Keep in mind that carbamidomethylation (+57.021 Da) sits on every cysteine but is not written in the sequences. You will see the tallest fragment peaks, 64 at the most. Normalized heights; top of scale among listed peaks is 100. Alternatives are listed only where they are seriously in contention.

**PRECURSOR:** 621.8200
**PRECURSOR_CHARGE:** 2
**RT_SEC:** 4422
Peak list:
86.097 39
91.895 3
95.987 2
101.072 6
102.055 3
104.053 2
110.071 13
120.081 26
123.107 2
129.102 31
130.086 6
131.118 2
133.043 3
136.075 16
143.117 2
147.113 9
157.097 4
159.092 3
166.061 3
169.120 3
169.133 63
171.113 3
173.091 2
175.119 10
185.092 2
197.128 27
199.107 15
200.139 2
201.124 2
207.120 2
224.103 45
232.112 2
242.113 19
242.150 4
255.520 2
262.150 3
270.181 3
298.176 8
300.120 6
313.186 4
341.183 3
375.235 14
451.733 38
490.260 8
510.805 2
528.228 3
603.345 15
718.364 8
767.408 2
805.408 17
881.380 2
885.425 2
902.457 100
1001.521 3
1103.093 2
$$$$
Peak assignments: 175.12 is y1; 262.15 is y2; 375.24 is y3; 490.26 is y4; 603.35 is y5; 718.36 is y6; 805.41 is y7; 902.46 is y8; 451.73 is y8 2+; 1001.52 is y9; 242.11 is b2; 341.18 is b3; 885.43 is y8-NH3; 224.10 is b2-H2O; 313.19 is a3; 157.10 is int. PS-CO; 169.13 is int. PV-CO; 185.09 is int. PS; 197.13 is int. PV; 201.12 is int. IS; 300.12 is int. PSD; 528.23 is int. PSDID; 86.10 is immonium L/I
Assignment: (+43.01)-TPVPSDIDISR
Certainty: firm, 99%
Modifications: carbamylation on the N-terminus
Elemental formula: C52H87N15O20
Explained intensity: 70%
Bond coverage: 9 of 10
Protein match: C-1-tetrahydrofolate synthase, cytoplasmic (MTHFD1, P11586)
Protein positions: 314-324
Order not fixed by the main ion series: T1-P2

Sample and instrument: The sample analysed here came from Homo sapiens. Sample conditions: material: cultured cells; fraction: HILIC fraction 13. Proteins were proteolysed with trypsin. Frag. method: HCD.